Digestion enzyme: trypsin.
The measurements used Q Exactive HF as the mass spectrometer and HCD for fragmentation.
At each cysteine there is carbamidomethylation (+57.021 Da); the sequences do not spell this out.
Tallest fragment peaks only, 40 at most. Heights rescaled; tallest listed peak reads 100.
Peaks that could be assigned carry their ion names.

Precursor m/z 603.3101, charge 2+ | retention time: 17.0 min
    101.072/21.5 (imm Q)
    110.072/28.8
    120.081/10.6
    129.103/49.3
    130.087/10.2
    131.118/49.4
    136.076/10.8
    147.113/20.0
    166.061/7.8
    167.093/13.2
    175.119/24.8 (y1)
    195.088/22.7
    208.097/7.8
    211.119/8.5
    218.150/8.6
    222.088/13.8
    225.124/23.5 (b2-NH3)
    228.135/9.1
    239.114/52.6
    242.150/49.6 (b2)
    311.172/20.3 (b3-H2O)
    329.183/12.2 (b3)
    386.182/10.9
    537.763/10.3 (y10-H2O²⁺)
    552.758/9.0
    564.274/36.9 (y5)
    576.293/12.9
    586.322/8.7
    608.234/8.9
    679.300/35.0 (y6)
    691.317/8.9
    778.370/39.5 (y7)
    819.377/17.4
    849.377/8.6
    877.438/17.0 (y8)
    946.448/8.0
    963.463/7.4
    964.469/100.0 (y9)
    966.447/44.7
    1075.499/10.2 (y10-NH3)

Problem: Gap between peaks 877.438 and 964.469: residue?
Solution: The separation is 87.031, consistent with serine (S) at residue mass 87.032.

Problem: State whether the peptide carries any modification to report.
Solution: Nope.

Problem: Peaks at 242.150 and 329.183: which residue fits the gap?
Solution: The gap is 87.033, which matches serine (S), residue mass 87.032.

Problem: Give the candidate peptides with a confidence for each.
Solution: LQSVVDSSSQR
Match probability: 0.99
Other candidates: none found
Further peaks fit a co-eluting peptide: THFQDLCQR (2+, m/z 602.78): b2 (239.11) | b3 (386.18) | y4 (576.29) | y5 (691.32) | y6 (819.38) | y7 (966.45)